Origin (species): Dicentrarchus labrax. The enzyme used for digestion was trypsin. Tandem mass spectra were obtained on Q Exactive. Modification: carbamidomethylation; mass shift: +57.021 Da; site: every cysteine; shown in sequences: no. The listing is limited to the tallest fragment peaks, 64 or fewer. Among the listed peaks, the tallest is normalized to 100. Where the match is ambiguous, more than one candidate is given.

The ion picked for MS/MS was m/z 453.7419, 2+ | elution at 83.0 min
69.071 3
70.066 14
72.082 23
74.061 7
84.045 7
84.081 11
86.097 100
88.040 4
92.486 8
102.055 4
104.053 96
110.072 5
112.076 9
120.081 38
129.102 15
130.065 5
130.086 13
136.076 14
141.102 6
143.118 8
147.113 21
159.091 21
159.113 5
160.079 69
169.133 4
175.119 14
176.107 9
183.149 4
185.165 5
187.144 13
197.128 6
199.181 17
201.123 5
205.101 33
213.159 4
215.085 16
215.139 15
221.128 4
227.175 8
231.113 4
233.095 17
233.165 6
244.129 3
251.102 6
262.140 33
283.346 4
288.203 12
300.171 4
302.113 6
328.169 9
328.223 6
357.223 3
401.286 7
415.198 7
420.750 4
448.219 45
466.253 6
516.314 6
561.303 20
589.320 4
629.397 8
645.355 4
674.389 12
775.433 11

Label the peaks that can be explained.
- 147.113: y1
- 262.140: y2
- 448.219: y3
- 561.303: y4
- 674.389: y5
- 775.433: y6
- 233.095: b2
- 129.102: y1-H2O
- 130.086: y1-NH3
- 244.129: y2-H2O
- 215.085: b2-H2O
- 328.169: b3-H2O
- 205.101: a2
- 187.144: int(TL-CO)
- 197.128: int(TL-H2O)
- 199.181: int(LI-CO)
- 215.139: int(TL)
- 227.175: int(LI)
- 300.171: int(IW)
- 302.113: int(WD)
- 328.223: int(TLI)
- 415.198: int(IWD)
- 74.061: Imm-T
- 84.081: Imm-K-NH3
- 86.097: Imm-L/I
- 88.040: Imm-D
- 104.053: Imm-M
- 159.091: Imm-W

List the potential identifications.
1) MTLIWDK, probability 0.99

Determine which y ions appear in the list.
y1, y2, y3, y4, y5 and y6.

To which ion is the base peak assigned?
m/z 86.097 represents Imm-L/I, namely the immonium ion of leucine or isoleucine.

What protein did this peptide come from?
Dihydropyrimidinase like 3 (dpysl3, A0A8C4HKY2), residues 471 to 477.

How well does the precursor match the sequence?
The m/z should be 453.7413 in theory, so the error is +1.3 ppm.